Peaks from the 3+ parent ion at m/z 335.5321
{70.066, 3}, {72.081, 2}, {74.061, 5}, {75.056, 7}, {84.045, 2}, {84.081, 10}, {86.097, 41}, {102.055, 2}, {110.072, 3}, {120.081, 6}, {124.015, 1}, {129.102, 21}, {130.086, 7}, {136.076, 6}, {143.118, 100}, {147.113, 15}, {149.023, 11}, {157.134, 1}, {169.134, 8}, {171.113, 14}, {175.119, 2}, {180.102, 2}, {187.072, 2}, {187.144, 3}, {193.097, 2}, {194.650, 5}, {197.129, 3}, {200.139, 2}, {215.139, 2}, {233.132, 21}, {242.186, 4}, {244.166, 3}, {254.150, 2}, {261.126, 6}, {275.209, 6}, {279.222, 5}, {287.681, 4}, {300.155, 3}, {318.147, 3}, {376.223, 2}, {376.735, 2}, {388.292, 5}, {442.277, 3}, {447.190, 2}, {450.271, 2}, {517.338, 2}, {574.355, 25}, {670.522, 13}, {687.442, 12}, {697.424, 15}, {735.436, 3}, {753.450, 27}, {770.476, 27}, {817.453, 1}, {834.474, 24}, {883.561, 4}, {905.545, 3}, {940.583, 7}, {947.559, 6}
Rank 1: GIM[Oxidation]LGELKK
Confidence: high, 99%
Competing matches: -
Chemical formula: C44H81N11O13S; Error: +0.9 ppm; Intensity explained: 72%; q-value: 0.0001; Observed mass: 1003.574 Da; Residues whose order the peaks leave open: none
Fragment ions: {"74.061": "y1++", "84.045": "Imm-E-H2O", "84.081": "Imm-K-NH3", "86.097": "Imm-L/I", "102.055": "Imm-E", "129.102": "y1-H2O", "130.086": "y1-NH3", "143.118": "a2", "147.113": "y1", "171.113": "b2", "187.072": "GE internal", "194.650": "y3++", "233.132": "IM[Oxidation]-CO internal", "242.186": "LK internal", "254.150": "b3-CH4SO", "261.126": "IM[Oxidation] internal", "275.209": "y2", "287.681": "y5++", "300.155": "LGE internal", "318.147": "b3", "388.292": "y3", "447.190": "M[Oxidation]LGE internal", "517.338": "y4", "574.355": "y5", "687.442": "y6", "770.476": "y7-CH4SO", "817.453": "y7-NH3", "834.474": "y7", "883.561": "y8-CH4SO", "947.559": "y8"}

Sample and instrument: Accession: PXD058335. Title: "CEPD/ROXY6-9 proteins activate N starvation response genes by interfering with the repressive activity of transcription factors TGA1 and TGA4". The specimen is from Arabidopsis thaliana. Sample details: strain: Col-0; material: root; treatment: biotin 150 µM, 1 h; extract: streptavidin pull-down of biotinylated proteins. enzyme=trypsin. Instrument of acquisition: Q Exactive HF. Fragment m/z values are singly charged equivalents where a charge could be assigned, and as recorded otherwise.